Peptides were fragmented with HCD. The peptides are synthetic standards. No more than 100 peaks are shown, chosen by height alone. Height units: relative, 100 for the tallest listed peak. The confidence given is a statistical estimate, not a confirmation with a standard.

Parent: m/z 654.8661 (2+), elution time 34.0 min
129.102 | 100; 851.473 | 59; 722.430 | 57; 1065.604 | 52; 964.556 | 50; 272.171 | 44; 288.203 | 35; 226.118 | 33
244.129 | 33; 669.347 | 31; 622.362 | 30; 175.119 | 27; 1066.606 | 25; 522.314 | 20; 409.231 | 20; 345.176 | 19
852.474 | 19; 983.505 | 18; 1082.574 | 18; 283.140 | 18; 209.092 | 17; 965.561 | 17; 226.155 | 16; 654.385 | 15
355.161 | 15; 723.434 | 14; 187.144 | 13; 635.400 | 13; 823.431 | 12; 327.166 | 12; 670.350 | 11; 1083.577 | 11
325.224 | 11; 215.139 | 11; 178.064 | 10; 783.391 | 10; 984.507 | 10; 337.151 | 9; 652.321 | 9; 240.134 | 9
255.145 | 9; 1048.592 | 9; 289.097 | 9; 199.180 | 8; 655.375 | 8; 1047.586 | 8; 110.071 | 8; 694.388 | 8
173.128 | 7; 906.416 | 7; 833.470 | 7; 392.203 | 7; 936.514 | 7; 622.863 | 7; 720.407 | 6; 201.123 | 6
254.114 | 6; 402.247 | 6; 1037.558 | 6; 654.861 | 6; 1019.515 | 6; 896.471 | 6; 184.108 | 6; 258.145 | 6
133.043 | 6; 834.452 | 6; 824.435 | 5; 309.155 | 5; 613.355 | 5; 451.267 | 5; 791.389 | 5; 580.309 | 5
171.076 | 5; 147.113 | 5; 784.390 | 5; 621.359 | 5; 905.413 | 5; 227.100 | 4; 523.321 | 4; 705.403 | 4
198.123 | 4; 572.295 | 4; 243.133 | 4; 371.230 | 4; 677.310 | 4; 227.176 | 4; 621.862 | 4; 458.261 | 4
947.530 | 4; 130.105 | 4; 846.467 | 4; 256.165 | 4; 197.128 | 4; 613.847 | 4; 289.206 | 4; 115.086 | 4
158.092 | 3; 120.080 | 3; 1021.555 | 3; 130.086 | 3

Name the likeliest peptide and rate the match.
DKTLESILHPR
Estimated confidence: firm

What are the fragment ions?
110.07 → imm. H
158.09 → y1-NH3
173.13 → SI-CO internal
175.12 → y1
187.14 → TL-CO internal
197.13 → TL-H2O internal
199.18 → IL-CO internal
201.12 → SI internal
215.14 → TL internal
226.12 → b2-H2O
227.10 → b2-NH3
227.18 → IL internal
243.13 → LE internal
244.13 → b2
255.15 → y2-NH3
272.17 → y2
327.17 → b3-H2O
345.18 → b3
392.20 → y3-NH3
409.23 → y3
451.27 → SILH internal
458.26 → b4
522.31 → y4
523.32 → y4 iso1
635.40 → y5
705.40 → y6-NH3
722.43 → y6
723.43 → y6 iso1
833.47 → y7-H2O
834.45 → y7-NH3
851.47 → y7
852.47 → y7 iso1
947.53 → y8-NH3
964.56 → y8
965.56 → y8 iso1
1037.56 → b9
1047.59 → y9-H2O
1048.59 → y9-H2O iso1
1065.60 → y9
1066.61 → y9 iso1

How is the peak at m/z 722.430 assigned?
The ion observed at m/z 722.430 is y6. It represents the last 6 residues (SILHPR), charge 1+.

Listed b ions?
b2, b3, b4 and b9.

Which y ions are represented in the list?
y1, y2, y3, y4, y5, y6, y7, y8 and y9.

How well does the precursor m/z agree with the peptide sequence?
The calculated m/z is 654.8672, so the error is -1.6 ppm.